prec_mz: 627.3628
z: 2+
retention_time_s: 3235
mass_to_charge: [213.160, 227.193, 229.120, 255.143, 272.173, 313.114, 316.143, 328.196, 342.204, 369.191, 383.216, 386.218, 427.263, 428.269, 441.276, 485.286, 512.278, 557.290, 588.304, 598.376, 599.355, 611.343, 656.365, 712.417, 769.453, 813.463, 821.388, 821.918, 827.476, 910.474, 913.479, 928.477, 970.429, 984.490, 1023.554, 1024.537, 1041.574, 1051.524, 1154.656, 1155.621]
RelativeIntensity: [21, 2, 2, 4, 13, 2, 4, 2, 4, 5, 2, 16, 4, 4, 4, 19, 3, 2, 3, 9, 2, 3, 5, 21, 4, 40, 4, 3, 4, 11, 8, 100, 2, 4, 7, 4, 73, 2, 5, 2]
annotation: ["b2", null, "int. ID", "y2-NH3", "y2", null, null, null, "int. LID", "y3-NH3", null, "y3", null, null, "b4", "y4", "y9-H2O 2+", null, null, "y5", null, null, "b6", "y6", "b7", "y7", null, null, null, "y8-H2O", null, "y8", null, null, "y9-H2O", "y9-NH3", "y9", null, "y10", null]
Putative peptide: VLIDTNLVNPR
Chance of being right: 0.99
Competing matches: none in contention
Modifications: none
Elemental formula: C55H96N16O17
Precursor error: -2.3 ppm
Intensity explained: 86%
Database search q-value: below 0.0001
Protein match: Nidogen 1 (nid1a, A0A8C7NN62)
Residues: 1023-1033
Observed mass: 1252.711 Da
Order not shown by the fragments: P10-R11

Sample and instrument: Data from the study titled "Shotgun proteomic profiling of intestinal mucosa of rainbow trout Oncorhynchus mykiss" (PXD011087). Taxonomy: Oncorhynchus mykiss. Posterior intestinal mucosa scraped, pooled from 3 fish, lysed in urea/thiourea/CHAPS buffer, FASP digestion with trypsin/Lys-C, iRT peptides spiked; microflow C18 LC on TripleTOF 5600+, information-dependent acquisition (Top-40) for library, SWATH for quantification. The sample: material: posterior intestinal mucosa; treatment: mock exposure (sterile tryptic soya broth); time: 3 days post exposure; extract: FASP tryptic digest. For digestion, trypsin was used. Run on TripleTOF 5600.